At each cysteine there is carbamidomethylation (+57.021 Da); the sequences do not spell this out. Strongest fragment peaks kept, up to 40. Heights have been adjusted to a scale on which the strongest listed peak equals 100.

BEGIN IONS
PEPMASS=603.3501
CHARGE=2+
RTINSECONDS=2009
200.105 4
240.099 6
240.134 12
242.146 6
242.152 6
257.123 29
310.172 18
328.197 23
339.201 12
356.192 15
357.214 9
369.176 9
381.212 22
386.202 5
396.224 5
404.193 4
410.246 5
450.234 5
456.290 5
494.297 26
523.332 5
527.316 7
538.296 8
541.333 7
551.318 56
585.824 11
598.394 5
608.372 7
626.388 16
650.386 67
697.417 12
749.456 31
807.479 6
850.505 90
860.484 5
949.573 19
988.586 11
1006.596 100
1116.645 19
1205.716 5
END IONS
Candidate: AQGVTVVGIAYK
Probability correct: 99%
Molecular formula: C55H92N14O16
Calculated mass: 1204.6816 Da
Bonds covered: 9 of 11
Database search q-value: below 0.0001
From protein: Thiol:disulfide interchange protein tlpA (CCNA_03788, A0A0H3CED5)
Location: 89-100
Order not fixed by the main ion series: A1-Q2, Y11-K12
Peak identities: 200.105 is b2, 240.099 is b3-NH3, 257.123 is b3, 310.172 is y2, 328.197 is a4, 356.192 is b4, 357.214 is internal-GVTV, 381.212 is y3, 386.202 is internal-QGVT, 494.297 is y4, 538.296 is b6-H2O, 551.318 is y5, 650.386 is y6, 749.456 is y7, 807.479 is b9-H2O, 850.505 is y8, 949.573 is y9, 988.586 is y10-H2O, 1006.596 is y10, 1116.645 is y11-H2O

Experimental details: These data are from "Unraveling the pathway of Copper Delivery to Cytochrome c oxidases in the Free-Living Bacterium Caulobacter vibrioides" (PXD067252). The biological material was derived from Caulobacter vibrioides NA1000. Digestion of the proteins employed trypsin. Instrument of acquisition: timsTOF Pro.